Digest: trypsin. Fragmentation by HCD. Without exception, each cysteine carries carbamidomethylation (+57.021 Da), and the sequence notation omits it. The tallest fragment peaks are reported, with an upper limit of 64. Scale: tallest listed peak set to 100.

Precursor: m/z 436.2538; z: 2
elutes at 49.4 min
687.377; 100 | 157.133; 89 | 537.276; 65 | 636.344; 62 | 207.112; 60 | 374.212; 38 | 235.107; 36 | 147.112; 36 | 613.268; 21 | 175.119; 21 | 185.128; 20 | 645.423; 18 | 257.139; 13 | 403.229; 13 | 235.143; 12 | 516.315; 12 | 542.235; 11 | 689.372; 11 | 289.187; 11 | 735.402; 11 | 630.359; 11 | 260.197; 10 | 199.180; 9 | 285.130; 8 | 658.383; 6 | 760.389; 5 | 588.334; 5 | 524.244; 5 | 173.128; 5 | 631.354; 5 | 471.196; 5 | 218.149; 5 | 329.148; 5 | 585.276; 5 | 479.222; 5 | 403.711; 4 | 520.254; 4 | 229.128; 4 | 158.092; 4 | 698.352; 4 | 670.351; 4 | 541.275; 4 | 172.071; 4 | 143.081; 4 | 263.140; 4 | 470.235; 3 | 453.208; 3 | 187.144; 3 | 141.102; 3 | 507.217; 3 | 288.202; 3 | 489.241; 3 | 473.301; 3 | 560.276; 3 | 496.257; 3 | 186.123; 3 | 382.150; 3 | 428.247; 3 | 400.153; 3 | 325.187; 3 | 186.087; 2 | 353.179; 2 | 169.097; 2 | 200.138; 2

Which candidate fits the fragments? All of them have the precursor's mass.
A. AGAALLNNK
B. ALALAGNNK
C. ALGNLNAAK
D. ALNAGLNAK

(C)

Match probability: 99%
Identified fragments: int(AA) (143.081) | y1 (147.112) | a2 (157.133) | int(NA-CO) (158.092) | int(GN) (172.071) | b2 (185.128) | int(NA) (186.087) | y2-H2O (200.138) | y2 (218.149) | y3 (289.187) | y4 (403.229) | y5 (516.315) | y6 (630.359) | b7-H2O (636.344) | y7-NH3 (670.351) | y7 (687.377)